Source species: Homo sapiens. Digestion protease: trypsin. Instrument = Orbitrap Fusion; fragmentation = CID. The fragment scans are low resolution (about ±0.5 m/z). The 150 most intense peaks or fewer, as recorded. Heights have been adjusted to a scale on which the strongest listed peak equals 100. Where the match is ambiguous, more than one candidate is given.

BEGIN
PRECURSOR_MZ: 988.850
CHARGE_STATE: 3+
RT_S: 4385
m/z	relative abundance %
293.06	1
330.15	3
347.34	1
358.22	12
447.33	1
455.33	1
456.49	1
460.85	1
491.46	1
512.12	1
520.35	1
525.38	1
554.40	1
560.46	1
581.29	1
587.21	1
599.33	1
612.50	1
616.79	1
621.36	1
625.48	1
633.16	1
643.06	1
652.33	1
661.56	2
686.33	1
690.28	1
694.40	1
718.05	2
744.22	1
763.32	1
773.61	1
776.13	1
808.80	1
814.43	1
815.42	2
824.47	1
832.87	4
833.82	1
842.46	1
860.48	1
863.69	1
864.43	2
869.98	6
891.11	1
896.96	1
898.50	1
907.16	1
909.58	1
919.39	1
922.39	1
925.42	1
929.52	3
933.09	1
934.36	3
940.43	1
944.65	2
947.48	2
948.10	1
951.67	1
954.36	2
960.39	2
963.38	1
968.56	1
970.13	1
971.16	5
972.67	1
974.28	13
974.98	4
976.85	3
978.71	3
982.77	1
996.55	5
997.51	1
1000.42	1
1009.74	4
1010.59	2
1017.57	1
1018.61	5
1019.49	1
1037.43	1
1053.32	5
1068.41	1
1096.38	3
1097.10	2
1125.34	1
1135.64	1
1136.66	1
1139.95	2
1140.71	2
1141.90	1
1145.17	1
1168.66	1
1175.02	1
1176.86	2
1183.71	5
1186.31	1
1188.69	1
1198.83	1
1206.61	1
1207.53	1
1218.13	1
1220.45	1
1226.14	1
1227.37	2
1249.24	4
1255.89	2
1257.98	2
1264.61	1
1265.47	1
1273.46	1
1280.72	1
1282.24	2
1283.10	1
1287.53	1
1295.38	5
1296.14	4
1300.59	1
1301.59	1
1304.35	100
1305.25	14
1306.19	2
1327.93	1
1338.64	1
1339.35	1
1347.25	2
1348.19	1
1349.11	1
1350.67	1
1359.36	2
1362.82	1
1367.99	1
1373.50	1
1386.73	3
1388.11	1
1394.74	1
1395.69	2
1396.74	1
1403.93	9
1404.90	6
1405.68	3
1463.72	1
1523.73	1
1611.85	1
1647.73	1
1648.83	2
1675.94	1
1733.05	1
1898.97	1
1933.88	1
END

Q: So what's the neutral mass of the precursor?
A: The calculation (m/z − 1.00728) × 3 returns 2963.528 Da.

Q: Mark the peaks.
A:
330.15,a1
358.22,b1
832.87,y17(2+)
869.98,y28(3+)
929.52,b8-H2O
974.28,y20(2+)
996.55,y10
997.51,y10 isotope
1009.74,y21(2+)
1018.61,b9
1019.49,b9 isotope
1053.32,y22(2+)
1096.38,y23(2+)
1139.95,y24(2+)
1183.71,y25(2+)
1227.37,y26(2+)
1249.24,b25(2+)
1255.89,y27(2+)
1295.38,y28-H2O(2+)
1304.35,y28(2+)
1347.25,b27(2+)
1386.73,b28-H2O(2+)
1395.69,b28(2+)

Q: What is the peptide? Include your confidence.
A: [+229.1629]-QPGSSSSSAPGQPSTGVARPTVSSGPVPR, 0.99

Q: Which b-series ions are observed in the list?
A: b1, b9, b25, b27 and b28.

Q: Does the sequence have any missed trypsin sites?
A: There are none.

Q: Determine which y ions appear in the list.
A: y10, y17, y20, y21, y22, y23, y24, y25, y26, y27 and y28.